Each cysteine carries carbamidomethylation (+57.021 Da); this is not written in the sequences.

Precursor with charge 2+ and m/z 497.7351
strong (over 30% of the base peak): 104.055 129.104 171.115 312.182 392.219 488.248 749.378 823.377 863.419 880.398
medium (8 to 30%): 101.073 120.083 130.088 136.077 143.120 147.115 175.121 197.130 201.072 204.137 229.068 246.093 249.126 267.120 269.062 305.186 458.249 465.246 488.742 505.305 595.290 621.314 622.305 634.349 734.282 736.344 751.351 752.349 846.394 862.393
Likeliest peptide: MNDEISGTK (99%)
Elemental formula: C39H67N11O17S; Error: +12.0 ppm; Intensity explained: 41%; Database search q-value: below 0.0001; From protein: Phosphate ABC transporter ATP-binding protein PstB (pstB, A0AAW8RA74); Neutral mass: 993.456 Da; Order not fixed by the main ion series: G7-T8
Assigned peaks:
| m/z | ion |
|---|---|
| 104.055 | Imm-M |
| 129.104 | y1-H2O |
| 130.088 | y1-NH3 |
| 147.115 | y1 |
| 229.068 | b2-NH3 |
| 246.093 | b2 |
| 305.186 | y3 |
| 392.219 | y4 |
| 505.305 | y5 |
| 634.349 | y6 |
| 749.378 | y7 |
| 846.394 | y8-NH3 |
| 863.419 | y8 |

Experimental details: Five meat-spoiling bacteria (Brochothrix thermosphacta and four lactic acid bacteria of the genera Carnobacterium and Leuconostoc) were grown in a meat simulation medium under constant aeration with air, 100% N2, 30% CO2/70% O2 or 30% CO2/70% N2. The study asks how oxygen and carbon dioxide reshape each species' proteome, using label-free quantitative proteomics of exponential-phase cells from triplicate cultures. Conditions of this sample: material: bacterial cells; medium: meat simulation medium; time: exponential growth phase. Protein digestion was performed with trypsin. Acquired on Q Exactive HF-X with HCD.